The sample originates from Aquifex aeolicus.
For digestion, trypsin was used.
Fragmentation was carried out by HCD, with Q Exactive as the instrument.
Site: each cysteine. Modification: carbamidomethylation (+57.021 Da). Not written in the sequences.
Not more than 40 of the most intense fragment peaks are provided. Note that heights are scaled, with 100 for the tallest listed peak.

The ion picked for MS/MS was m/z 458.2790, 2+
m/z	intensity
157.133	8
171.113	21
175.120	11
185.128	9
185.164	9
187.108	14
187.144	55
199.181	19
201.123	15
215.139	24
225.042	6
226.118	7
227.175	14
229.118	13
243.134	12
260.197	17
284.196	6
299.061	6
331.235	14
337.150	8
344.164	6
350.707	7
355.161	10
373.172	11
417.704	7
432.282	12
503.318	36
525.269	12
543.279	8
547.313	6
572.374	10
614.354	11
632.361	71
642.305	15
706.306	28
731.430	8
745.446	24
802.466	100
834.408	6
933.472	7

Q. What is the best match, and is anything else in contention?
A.
* LGIEATAIK [99%]

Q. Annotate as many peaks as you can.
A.
157.133,internal AI-CO
171.113,b2
185.128,internal AI
215.139,internal IE-CO
243.134,internal IE
260.197,y2
284.196,b3
331.235,y3
373.172,internal EATA
432.282,y4
503.318,y5
614.354,y6-H2O
632.361,y6
745.446,y7
802.466,y8

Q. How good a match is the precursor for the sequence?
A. Against the calculated m/z of 458.2791, the error is -0.3 ppm.

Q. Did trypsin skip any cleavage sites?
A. Count: 0.

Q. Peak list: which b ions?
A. b2 and b3.